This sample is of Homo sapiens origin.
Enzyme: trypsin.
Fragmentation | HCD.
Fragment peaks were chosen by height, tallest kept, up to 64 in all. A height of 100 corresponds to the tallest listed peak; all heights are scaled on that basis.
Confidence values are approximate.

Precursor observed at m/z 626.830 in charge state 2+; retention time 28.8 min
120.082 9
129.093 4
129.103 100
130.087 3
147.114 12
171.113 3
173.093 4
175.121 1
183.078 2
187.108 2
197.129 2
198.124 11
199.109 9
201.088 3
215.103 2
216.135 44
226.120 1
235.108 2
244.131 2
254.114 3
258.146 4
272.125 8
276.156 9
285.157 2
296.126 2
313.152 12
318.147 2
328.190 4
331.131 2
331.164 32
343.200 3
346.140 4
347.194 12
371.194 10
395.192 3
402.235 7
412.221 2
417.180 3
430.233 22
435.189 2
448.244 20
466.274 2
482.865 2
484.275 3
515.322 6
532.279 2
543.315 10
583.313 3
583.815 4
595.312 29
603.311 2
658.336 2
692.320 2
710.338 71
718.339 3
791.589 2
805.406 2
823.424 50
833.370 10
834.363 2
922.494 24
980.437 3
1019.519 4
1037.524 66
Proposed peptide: SKDVIN(+0.98)FTAEK (prob. 0.99)
Mods: deamidation on N6
Matched intensity: 88%
Cleavages seen: 10 of 10
Organism: Homo sapiens
Measured neutral mass: 1251.645 Da
Order not fixed by the main ion series: none
What each peak is: 147.114 = y(1), 276.156 = y(2), 347.194 = y(3), 448.244 = y(4), 595.312 = y(5), 710.338 = y(6), 823.424 = y(7), 412.221 = y(7)++, 922.494 = y(8), 1037.524 = y(9), 583.313 = y(10)++, 216.135 = b(2), 331.164 = b(3), 430.233 = b(4), 543.315 = b(5), 658.336 = b(6), 805.406 = b(7), 129.103 = y(1)-H2O, 130.087 = y(1)-NH3, 258.146 = y(2)-H2O, 692.320 = y(6)-H2O, 1019.519 = y(9)-H2O, 198.124 = b(2)-H2O, 199.109 = b(2)-NH3, 313.152 = b(3)-H2O, 402.235 = a(4), 515.322 = a(5), 173.093 = internal-TA, 183.078 = internal-AE-H2O, 187.108 = internal-DV-CO, 201.088 = internal-AE, 215.103 = internal-DV, 244.131 = internal-KD, 328.190 = internal-DVI, 343.200 = internal-KDV, 435.189 = internal-N(+0.98)FTA, 120.082 = immonium F, 583.815 = y(10)++ isotope